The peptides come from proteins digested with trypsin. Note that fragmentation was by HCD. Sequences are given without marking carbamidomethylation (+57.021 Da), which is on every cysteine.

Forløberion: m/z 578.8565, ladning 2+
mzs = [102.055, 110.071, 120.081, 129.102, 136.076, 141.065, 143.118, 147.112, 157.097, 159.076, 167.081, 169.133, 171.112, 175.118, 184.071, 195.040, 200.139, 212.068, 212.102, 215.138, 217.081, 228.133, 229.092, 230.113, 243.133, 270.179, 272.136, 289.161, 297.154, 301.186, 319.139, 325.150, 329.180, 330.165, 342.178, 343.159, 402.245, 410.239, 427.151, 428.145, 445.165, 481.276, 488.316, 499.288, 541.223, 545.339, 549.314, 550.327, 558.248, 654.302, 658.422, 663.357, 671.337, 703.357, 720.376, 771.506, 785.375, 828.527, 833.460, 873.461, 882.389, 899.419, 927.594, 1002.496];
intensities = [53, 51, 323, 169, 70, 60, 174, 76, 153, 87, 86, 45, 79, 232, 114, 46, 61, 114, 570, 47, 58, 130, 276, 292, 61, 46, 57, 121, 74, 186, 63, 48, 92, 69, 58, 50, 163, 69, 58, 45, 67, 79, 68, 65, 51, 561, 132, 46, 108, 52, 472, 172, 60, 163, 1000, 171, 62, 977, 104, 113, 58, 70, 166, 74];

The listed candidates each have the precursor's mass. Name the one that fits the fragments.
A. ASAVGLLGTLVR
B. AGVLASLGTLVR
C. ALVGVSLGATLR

A
Matching b and y ions: 11 for A, 6 for B and 1 for C.

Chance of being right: 99%
Interpreted peaks: 175.12 -> y1, 488.32 -> y4, 545.34 -> y5, 658.42 -> y6, 771.51 -> y7, 828.53 -> y8, 927.59 -> y9, 159.08 -> b2, 230.11 -> b3, 329.18 -> b4, 499.29 -> b6, 141.07 -> b2-18, 212.10 -> b3-18, 481.28 -> b6-18, 301.19 -> a4, 129.10 -> int. VG-28, 143.12 -> int. AV-28, 157.10 -> int. VG, 171.11 -> int. AV, 215.14 -> int. TL, 228.13 -> int. AVG, 270.18 -> int. VGL